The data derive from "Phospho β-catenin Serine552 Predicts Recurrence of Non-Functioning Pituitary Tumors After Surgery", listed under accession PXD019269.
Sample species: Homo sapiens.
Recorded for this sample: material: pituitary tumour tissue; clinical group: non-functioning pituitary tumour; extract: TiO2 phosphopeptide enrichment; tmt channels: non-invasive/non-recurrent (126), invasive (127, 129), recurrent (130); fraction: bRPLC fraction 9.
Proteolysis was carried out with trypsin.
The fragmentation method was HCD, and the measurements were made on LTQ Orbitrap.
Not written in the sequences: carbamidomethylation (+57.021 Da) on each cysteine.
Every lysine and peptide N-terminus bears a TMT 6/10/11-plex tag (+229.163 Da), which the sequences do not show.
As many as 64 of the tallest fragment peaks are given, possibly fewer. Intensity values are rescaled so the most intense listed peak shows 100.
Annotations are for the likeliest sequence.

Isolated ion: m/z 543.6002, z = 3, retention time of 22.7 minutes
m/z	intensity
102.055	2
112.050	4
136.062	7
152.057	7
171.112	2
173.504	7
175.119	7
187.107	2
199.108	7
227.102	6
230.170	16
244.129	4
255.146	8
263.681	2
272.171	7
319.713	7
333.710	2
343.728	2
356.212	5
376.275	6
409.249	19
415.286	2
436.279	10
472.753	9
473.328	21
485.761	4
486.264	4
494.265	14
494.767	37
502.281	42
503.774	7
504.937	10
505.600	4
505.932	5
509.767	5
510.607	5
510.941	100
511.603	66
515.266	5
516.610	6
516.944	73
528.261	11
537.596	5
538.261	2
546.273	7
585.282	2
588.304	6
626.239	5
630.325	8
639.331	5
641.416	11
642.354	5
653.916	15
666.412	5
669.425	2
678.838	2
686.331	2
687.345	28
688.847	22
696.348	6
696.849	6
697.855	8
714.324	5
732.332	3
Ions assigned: 102.06 = imm E, 175.12 = y1, 230.17 = whole tag, 255.15 = y2-NH3, 272.17 = y2, 343.73 = y4²⁺, 356.21 = b2-H3PO4, 409.25 = y5²⁺, 502.28 = y7²⁺, 510.94 = parent-H3PO4³⁺, 528.26 = b4-H3PO4, 537.60 = parent-H2O³⁺, 585.28 = b5-H3PO4, 588.30 = y9²⁺, 626.24 = b4, 630.33 = b9-H3PO4²⁺, 669.43 = y4-NH3, 714.32 = b6-H3PO4
Peptide: GS(ph)GDGEMGKPR (prob. 0.99)
Formula: C58[13C]8H112N17[15N]2O24PS; Theoretical neutral mass: 1627.7795 Da; Cleavages seen: 6 of 10; Protein's organism: Homo sapiens; Observed mass: 1627.779 Da; Stretches of unproven order: G1-S2, G3-D4, G5-E6, G8-K9